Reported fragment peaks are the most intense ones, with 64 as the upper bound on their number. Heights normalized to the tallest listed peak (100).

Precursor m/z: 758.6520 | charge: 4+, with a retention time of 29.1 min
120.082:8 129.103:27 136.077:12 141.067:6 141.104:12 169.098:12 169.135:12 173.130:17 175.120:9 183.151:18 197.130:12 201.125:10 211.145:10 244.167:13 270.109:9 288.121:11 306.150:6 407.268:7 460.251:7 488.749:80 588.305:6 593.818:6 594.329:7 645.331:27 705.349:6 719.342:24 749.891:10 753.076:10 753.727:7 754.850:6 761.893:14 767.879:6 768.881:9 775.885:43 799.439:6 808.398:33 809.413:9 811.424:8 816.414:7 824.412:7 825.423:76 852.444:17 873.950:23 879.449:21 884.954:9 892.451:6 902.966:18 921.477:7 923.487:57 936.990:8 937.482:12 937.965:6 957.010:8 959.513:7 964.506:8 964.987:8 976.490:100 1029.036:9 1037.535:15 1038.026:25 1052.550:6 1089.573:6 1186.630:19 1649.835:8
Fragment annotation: 976.490 is y9 | 488.749 is y9^2 | 825.423 is b15^2 | 923.487 is b17^2 | 775.885 is b14^2 | 808.398 is y7 | 645.331 is y6 | 719.342 is b13^2 | 873.950 is b16^2 | 879.449 is y8 | 1186.630 is y11 | 183.151 is internal-PL-28 | 197.130 is internal-VP | 141.104 is internal-PA-28 | 169.098 is internal-PA | 136.077 is Y immonium | 169.135 is internal-VP-28 | 211.145 is internal-PL | 1029.036 is y19^2 | 175.120 is y1 | 1649.835 is b15 | 120.082 is F immonium | 816.414 is b15-18^2 | 460.251 is y4 | 407.268 is internal-PVPL | 588.305 is y5 | 593.818 is y11^2 | 306.150 is b3 | 1089.573 is y10
Proposed sequence: AYAAQKEGRFDAEIVPVPLPAYGQGVER
Estimated probability: 99%
Next best: -
PTMs: none
Formula: C137H211N37O41
Bond coverage: 15 of 27
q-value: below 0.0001
Species: Acididesulfobacillus acetoxydans
Measured neutral mass: 3030.579 Da

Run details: The sample originates from Acididesulfobacillus acetoxydans. Proteins were digested with trypsin. Note that the data were acquired on Orbitrap Exploris 480 with HCD fragmentation.